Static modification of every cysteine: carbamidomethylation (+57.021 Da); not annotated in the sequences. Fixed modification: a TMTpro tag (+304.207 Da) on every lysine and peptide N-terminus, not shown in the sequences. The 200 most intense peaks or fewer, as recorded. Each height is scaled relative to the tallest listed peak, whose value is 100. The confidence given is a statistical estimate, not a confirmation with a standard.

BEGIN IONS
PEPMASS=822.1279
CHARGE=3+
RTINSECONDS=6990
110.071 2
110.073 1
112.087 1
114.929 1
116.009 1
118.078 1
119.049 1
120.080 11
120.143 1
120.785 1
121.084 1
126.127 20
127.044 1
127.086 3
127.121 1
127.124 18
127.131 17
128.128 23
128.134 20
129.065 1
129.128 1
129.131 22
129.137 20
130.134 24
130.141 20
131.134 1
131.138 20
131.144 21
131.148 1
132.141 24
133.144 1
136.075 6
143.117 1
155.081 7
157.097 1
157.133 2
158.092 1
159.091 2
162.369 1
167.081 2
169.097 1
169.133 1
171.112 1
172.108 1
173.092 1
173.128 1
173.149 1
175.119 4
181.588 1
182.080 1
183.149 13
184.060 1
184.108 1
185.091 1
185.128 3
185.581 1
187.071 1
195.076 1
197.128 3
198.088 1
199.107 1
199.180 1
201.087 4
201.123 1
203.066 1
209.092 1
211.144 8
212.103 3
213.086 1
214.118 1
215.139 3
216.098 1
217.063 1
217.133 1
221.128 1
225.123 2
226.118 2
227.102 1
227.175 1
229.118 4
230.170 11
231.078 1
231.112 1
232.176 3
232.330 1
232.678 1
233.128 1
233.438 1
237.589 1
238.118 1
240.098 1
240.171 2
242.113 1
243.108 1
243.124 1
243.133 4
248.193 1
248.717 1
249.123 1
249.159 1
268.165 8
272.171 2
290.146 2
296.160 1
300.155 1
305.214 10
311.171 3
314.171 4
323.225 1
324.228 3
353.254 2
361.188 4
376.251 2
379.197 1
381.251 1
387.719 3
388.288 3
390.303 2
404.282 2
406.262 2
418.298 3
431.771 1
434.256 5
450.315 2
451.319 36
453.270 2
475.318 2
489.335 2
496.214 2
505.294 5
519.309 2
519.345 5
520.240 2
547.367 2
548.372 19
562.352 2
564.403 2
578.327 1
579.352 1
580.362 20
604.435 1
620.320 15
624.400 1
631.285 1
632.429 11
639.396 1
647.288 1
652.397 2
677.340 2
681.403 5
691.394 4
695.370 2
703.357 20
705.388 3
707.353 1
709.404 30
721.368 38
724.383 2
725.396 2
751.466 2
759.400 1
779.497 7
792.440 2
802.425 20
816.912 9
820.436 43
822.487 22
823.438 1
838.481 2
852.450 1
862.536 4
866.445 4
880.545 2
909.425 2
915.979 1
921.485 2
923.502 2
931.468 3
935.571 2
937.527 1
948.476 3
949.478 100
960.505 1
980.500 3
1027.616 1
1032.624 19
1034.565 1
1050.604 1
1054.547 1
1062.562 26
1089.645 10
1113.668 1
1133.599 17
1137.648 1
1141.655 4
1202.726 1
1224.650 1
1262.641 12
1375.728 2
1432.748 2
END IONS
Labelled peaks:
- 126.127: reporter ion
- 127.086: internal GP-CO
- 127.121: reporter ion
- 127.124: reporter ion
- 127.131: reporter ion
- 128.128: reporter ion
- 128.134: reporter ion
- 129.128: reporter ion
- 129.131: reporter ion
- 129.137: reporter ion
- 130.134: reporter ion
- 130.141: reporter ion
- 131.134: reporter ion
- 131.138: reporter ion
- 131.144: reporter ion
- 131.148: reporter ion
- 132.141: reporter ion
- 133.144: reporter ion
- 143.117: internal LG-CO
- 155.081: internal GP
- 157.133: internal LA-CO
- 171.112: internal LG
- 173.092: internal AE-CO
- 173.128: internal TV-CO
- 183.149: internal PL-CO
- 185.128: internal LA
- 187.071: internal AD
- 199.180: internal LL-CO
- 201.087: internal AE
- 201.123: internal TV
- 211.144: internal PL
- 215.139: internal EL-CO
- 225.123: internal EL-H2O
- 227.175: internal LL
- 229.118: internal VE
- 243.133: internal EL
- 268.165: internal LGP
- 296.160: internal ELA-H2O
- 300.155: internal ELG
- 305.214: cleaved tag
- 314.171: internal ELA
- 324.228: internal PLL
- 381.251: internal LGPL
- 406.262: a1
- 434.256: b1
- 451.319: y1
- 453.270: internal PLLE
- 505.294: b2
- 562.352: y2-H2O
- 580.362: y2
- 620.320: b3
- 691.394: y3-H2O
- 703.357: b4-H2O
- 709.404: y3
- 721.368: b4
- 792.440: a5
- 802.425: b5-H2O
- 820.436: b5
- 921.485: a6
- 931.468: b6-H2O
- 935.571: y5
- 949.478: b6
- 1032.624: y6
- 1034.565: a7
- 1062.562: b7
- 1089.645: y7
- 1133.599: b8
- 1202.726: y8
- 1262.641: b9
- 1375.728: b10
- 1432.748: b11
Peptide candidates: {"EADTVELAELGPLLEEK": "confident, 99%"}
Mods: only the fixed ones; Elemental formula: C97[13C]14H184N20[15N]4O37; Theoretical neutral mass: 2463.3605 Da; Mass error: +0.5 ppm; Share of listed intensity explained: 73%; Bonds covered: 15 of 16; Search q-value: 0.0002; Stretches of unproven order: none

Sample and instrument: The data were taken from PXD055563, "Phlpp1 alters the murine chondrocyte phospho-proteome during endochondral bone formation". Organism(s): Mus musculus. Protein cleavage by trypsin. Run on Orbitrap Fusion Lumos.